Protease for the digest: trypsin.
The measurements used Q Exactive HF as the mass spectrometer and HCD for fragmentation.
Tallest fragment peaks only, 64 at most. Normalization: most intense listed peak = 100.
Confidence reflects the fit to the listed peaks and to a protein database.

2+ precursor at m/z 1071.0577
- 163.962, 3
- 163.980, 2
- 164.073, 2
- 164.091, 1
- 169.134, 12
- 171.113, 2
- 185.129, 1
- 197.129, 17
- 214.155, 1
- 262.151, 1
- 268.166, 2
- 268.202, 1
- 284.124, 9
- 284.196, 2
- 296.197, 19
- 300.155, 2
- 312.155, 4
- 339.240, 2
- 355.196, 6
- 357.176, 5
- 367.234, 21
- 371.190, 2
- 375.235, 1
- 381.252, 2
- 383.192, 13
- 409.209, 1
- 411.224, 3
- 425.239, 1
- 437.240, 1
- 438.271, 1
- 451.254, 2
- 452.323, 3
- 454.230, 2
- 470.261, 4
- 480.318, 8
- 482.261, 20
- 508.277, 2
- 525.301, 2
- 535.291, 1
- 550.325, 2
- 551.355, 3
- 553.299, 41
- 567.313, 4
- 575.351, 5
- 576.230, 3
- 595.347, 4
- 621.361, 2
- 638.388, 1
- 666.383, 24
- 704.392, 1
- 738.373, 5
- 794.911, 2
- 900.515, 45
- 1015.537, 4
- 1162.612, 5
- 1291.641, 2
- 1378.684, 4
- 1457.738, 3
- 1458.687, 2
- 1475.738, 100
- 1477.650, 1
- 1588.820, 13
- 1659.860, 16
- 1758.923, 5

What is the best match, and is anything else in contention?
ADPVVALPSEFDPVESLLSR [almost certain, 99%]

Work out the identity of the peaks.
262.151 -> y2, 375.235 -> y3, 575.351 -> y5, 704.392 -> y6, 900.515 -> y8, 1015.537 -> y9, 1162.612 -> y10, 1291.641 -> y11, 1378.684 -> y12, 1475.738 -> y13, 738.373 -> y13(2+), 1588.820 -> y14, 794.911 -> y14(2+), 1659.860 -> y15, 1758.923 -> y16, 284.124 -> b3, 383.192 -> b4, 482.261 -> b5, 553.299 -> b6, 666.383 -> b7, 1457.738 -> y13-H2O, 535.291 -> b6-H2O, 355.196 -> a4, 525.301 -> a6, 638.388 -> a7, 169.134 -> internal PV-CO, 171.113 -> internal VA, 185.129 -> internal AL, 197.129 -> internal PV, 284.196 -> internal VAL, 296.197 -> internal PVV, 312.155 -> internal DPV, 367.234 -> internal PVVA, 381.252 -> internal VALP, 411.224 -> internal DPVV, 480.318 -> internal PVVAL, 576.230 -> internal PSEFD

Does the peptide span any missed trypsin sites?
There are none.

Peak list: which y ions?
y2, y3, y5, y6, y8, y9, y10, y11, y12, y13, y14, y15 and y16.